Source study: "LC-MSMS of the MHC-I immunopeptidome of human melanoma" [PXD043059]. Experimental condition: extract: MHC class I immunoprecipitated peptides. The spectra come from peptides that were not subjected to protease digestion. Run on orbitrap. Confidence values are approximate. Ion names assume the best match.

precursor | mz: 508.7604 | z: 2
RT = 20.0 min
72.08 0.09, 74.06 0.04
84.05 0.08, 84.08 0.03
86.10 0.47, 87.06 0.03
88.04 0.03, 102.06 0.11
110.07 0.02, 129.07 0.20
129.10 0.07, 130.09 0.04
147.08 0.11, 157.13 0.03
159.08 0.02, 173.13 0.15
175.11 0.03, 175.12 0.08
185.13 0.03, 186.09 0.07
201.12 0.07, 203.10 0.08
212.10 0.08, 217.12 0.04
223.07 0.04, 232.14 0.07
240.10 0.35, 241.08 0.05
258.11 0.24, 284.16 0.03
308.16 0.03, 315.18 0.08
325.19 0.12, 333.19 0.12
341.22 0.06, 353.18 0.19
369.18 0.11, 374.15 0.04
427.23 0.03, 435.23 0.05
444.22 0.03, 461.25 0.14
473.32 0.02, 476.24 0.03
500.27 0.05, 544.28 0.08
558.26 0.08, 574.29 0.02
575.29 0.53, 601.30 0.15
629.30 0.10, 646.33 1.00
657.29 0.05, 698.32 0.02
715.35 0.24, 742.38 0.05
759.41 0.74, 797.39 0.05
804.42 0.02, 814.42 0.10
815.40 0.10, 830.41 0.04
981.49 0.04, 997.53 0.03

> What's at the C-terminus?
R (arginine).

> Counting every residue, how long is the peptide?
Residue count: 9.

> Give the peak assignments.
ion	m/z
y1	175.12
y2	232.14
y3	333.19
y4	461.25
y5	575.29
y6	646.33
y7	759.41
b2	258.11
y3-H2O	315.18
y4-NH3	444.22
y5-NH3	558.26
y6-NH3	629.30
y7-NH3	742.38
y8-H2O++	435.23
b2-H2O	240.10
b2-NH3	241.08
b3-H2O	353.18
a1	102.06
internal IA-CO	157.13
internal TG	159.08
internal IA	185.13
internal AN	186.09
immonium T	74.06
immonium E-H2O	84.05
immonium L/I	86.10
immonium N	87.06

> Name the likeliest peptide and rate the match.
1) EQIANQTGR (firm)